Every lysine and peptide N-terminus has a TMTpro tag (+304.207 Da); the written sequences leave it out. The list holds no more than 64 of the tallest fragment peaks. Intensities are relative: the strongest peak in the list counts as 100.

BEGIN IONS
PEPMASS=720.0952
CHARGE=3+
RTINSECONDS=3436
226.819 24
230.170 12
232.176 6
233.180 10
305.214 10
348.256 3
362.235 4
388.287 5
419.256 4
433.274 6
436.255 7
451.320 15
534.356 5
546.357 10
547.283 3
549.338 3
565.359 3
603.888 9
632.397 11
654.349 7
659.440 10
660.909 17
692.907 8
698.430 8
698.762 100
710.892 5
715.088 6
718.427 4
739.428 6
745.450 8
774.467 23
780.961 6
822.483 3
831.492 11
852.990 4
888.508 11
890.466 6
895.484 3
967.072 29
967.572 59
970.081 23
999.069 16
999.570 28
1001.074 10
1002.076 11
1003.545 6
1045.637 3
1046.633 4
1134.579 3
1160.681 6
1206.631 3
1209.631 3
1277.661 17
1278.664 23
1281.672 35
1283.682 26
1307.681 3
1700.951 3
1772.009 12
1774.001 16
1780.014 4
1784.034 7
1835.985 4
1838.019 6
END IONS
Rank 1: GALLDKGPEAM(+15.99)K
Certainty: confident
Chemical formula: C77[13C]21H167N17[15N]6O27S | Calculated monoisotopic mass: 2157.2649 Da | Precursor error: -0.5 ppm | Share of listed intensity explained: 36% | Bonds covered: 10 of 11 | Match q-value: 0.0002
Annotation:
451.320: y1
895.484: y5
692.907: y7(2+)
362.235: b1
433.274: b2
546.357: b3
659.440: b4
774.467: b5
603.888: b6(2+)
632.397: b7(2+)
745.450: b9(2+)
780.961: b10(2+)
534.356: y2-64
831.492: y5-64
888.508: y6-64
660.909: y7-64(2+)
1780.014: y11-17
698.762: precursor-64(3+)
305.214: whole tag

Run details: The origin of the sample is Bdellovibrio bacteriovorus HD100. Sample conditions: strain: HD100 and K-12 MG1655; material: cell pellet; genotype: wild type; medium: Ca/HEPES buffer. enzyme=trypsin. Instrument = Orbitrap Fusion Lumos.